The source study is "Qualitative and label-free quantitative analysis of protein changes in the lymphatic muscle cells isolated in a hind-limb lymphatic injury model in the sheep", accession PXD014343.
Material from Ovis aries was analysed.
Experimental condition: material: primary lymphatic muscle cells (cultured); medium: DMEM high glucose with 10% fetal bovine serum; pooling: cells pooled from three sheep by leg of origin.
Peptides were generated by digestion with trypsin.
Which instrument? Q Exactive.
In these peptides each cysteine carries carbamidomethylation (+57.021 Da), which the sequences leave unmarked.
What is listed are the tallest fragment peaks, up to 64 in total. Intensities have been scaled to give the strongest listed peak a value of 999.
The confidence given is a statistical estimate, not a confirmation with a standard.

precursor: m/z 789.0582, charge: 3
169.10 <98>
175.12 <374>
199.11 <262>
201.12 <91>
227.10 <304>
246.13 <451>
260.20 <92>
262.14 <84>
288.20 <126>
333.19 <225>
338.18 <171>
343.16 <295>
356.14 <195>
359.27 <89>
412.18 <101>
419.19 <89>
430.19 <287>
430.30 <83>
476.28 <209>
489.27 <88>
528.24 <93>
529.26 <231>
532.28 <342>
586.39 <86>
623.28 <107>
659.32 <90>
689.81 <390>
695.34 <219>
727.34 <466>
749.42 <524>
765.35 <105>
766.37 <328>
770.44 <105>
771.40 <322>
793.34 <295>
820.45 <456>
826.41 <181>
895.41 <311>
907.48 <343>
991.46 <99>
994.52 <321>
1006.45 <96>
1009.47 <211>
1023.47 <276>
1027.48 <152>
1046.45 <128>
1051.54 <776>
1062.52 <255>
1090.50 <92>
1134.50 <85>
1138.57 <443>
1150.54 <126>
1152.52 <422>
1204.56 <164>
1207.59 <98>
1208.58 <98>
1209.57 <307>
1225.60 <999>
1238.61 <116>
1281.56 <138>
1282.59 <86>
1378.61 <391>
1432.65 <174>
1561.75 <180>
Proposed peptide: APASGSGAQVGGSISSGSSASSVTVTR
Estimated probability: 0.99
Other contenders: none
Modifications: none
Calculated monoisotopic mass: 2364.1517 Da
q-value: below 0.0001
Observed mass: 2364.153 Da
Order not fixed by the main ion series: A1-P2, A3-G7, A8-Q9, G11-S13, S21-V23, T24-T26
Assigned peaks: 169.10 b2, 175.12 y1, 201.12 int. SI, 476.28 y4, 528.24 b7, 727.34 b9, 749.42 y7, 820.45 y8, 826.41 b10, 907.48 y9, 994.52 y10, 1009.47 b13-H2O, 1027.48 b13, 1051.54 y11, 1138.57 y12, 1207.59 y13-H2O, 1208.58 y13-NH3, 1225.60 y13